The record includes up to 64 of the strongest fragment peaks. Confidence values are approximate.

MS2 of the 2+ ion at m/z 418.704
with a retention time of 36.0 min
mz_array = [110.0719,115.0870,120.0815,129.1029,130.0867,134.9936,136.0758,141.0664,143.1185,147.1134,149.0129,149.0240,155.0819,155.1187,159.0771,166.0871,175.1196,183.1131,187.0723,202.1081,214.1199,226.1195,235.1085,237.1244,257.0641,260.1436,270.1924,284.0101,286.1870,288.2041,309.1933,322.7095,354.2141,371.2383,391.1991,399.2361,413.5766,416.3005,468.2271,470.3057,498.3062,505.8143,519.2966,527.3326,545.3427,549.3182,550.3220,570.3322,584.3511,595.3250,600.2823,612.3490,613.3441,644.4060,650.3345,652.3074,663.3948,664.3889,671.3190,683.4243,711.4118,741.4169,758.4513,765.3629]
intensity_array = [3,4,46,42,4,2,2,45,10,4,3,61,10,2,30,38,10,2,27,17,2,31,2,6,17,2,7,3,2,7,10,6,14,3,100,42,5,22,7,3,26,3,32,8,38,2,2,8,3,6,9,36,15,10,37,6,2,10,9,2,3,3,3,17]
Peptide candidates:
1. ADMKPGAF (prob. 99%)
PTMs: none
Chemical formula: C37H57N9O11S
Cleavages seen: 6 of 7
Protein's organism: Homo sapiens
Precursor neutral mass: 835.393 Da
Order taken from the database: P5-G6
What each peak is:
- 120.08: Imm-F
- 159.08: a(2)
- 166.09: y(1)
- 187.07: b(2)
- 226.12: int(PGA)
- 237.12: y(2)
- 354.21: int(KPGA)
- 391.20: y(4)
- 519.30: y(5)
- 600.28: b(6)
- 650.33: y(6)
- 671.32: b(7)
- 765.36: y(7)

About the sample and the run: The specimen is from Homo sapiens. The technique used to fragment the peptides was HCD.